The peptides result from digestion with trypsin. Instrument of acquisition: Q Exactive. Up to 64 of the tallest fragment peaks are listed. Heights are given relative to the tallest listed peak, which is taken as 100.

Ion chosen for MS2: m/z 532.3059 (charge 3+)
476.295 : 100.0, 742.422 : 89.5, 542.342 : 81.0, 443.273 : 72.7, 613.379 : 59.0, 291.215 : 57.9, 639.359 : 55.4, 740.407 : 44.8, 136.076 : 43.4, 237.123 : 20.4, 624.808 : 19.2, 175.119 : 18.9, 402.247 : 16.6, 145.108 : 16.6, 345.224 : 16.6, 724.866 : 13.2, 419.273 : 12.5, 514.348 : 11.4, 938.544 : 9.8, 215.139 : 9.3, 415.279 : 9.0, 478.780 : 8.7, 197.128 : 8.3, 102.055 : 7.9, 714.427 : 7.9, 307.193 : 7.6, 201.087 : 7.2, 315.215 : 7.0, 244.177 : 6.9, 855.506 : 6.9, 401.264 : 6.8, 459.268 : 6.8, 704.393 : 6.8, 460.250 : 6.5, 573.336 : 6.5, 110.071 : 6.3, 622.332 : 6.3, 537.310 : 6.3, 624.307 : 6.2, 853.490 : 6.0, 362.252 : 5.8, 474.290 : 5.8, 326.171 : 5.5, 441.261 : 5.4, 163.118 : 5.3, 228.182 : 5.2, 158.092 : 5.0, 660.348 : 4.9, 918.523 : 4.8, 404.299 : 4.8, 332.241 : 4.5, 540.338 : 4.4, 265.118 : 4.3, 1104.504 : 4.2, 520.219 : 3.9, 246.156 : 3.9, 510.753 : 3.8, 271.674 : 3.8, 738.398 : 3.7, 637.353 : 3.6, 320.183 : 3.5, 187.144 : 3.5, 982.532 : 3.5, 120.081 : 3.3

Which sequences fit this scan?
[iTRAQ4plex]-VAQVAEITYGQK[iTRAQ4plex], almost certain

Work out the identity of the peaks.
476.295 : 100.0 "y3", 742.422 : 89.5 "b6", 542.342 : 81.0 "b4", 443.273 : 72.7 "b3", 613.379 : 59.0 "b5", 291.215 : 57.9 "y1", 639.359 : 55.4 "y4", 740.407 : 44.8 "y5", 136.076 : 43.4 "Y immonium", 237.123 : 20.4 "internal-TY-CO", 624.808 : 19.2 "?", 175.119 : 18.9 "?", 402.247 : 16.6 "y2-NH3", 145.108 : 16.6 "tag ion", 345.224 : 16.6 "?", 724.866 : 13.2 "?", 419.273 : 12.5 "y2", 514.348 : 11.4 "a4", 938.544 : 9.8 "b8-H2O", 215.139 : 9.3 "internal-IT", 415.279 : 9.0 "a3", 478.780 : 8.7 "?", 197.128 : 8.3 "internal-IT-H2O", 102.055 : 7.9 "E immonium", 714.427 : 7.9 "a6", 307.193 : 7.6 "?", 201.087 : 7.2 "internal-AE", 315.215 : 7.0 "b2", 244.177 : 6.9 "b1", 855.506 : 6.9 "b7", 401.264 : 6.8 "y2-H2O", 459.268 : 6.8 "y3-NH3", 704.393 : 6.8 "?", 460.250 : 6.5 "?", 573.336 : 6.5 "?", 110.071 : 6.3 "?", 622.332 : 6.3 "y4-NH3", 537.310 : 6.3 "?", 624.307 : 6.2 "?", 853.490 : 6.0 "y6", 362.252 : 5.8 "?", 474.290 : 5.8 "?", 326.171 : 5.5 "?", 441.261 : 5.4 "?", 163.118 : 5.3 "?", 228.182 : 5.2 "?", 158.092 : 5.0 "?", 660.348 : 4.9 "?", 918.523 : 4.8 "?", 404.299 : 4.8 "?", 332.241 : 4.5 "?", 540.338 : 4.4 "?", 265.118 : 4.3 "internal-TY", 1104.504 : 4.2 "?", 520.219 : 3.9 "?", 246.156 : 3.9 "?", 510.753 : 3.8 "?", 271.674 : 3.8 "?", 738.398 : 3.7 "?", 637.353 : 3.6 "?", 320.183 : 3.5 "y4²⁺", 187.144 : 3.5 "internal-IT-CO", 982.532 : 3.5 "y7", 120.081 : 3.3 "?"

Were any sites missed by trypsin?
There are none.

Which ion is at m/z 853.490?
The signal at m/z 853.490 is annotated y6: the last 6 residues (ITYGQK), charge 1+.

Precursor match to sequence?
A theoretical m/z of 532.3063 puts the error at -0.7 ppm.

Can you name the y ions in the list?
y1, y2, y3, y4, y5, y6 and y7.